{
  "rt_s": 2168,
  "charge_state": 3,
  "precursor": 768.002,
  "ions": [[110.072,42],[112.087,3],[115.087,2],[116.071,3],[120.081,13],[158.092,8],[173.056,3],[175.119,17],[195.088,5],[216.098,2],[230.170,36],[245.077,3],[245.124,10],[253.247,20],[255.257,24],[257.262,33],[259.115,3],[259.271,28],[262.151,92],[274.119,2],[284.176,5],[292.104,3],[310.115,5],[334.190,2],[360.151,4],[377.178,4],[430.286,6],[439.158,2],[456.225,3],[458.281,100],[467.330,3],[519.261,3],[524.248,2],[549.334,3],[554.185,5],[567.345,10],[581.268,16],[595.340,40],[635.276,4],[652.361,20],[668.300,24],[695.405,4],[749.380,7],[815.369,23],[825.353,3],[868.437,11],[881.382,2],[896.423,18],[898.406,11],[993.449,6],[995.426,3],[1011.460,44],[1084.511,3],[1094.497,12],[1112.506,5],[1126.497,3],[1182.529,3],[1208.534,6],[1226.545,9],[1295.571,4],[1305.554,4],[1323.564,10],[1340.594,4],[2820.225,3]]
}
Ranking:
#1 [TMT6plex]-K[Succinyl]HGDEDTNNM[Oxidation]FSGFDSR	0.90
Theoretical neutral mass: 2300.9807 Da
Explained peaks:
m/z 175.119: y1
m/z 262.151: y2
m/z 377.178: y3
m/z 524.248: y4
m/z 581.268: y5
m/z 668.300: y6
m/z 815.369: y7
m/z 458.281: b1
m/z 595.340: b2
m/z 652.361: b3
m/z 896.423: b5
m/z 1011.460: b6
m/z 1112.506: b7
m/z 1226.545: b8
m/z 1340.594: b9
m/z 158.092: y1-NH3
m/z 245.124: y2-NH3
m/z 360.151: y3-NH3
m/z 898.406: y8-CH4SO
m/z 1126.497: y10-CH4SO
m/z 749.380: b4-H2O
m/z 993.449: b6-H2O
m/z 1094.497: b7-H2O
m/z 1208.534: b8-H2O
m/z 1323.564: b9-NH3
m/z 430.286: a1
m/z 567.345: a2
m/z 868.437: a5
m/z 1084.511: a7
m/z 173.056: GD internal
m/z 195.088: HG internal
m/z 216.098: TN internal
m/z 245.077: DE internal
m/z 310.115: HGD internal
m/z 439.158: HGDE internal
m/z 110.072: imm H
m/z 112.087: imm R-NH3
m/z 120.081: imm F
m/z 230.170: cleaved tag

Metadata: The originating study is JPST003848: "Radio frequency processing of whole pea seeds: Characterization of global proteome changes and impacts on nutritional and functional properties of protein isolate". Sample organism: Lathyrus oleraceus subsp. oleraceus. Recorded for this sample: material: seed protein isolate. Digested with trypsin. The instrument used was Q Exactive.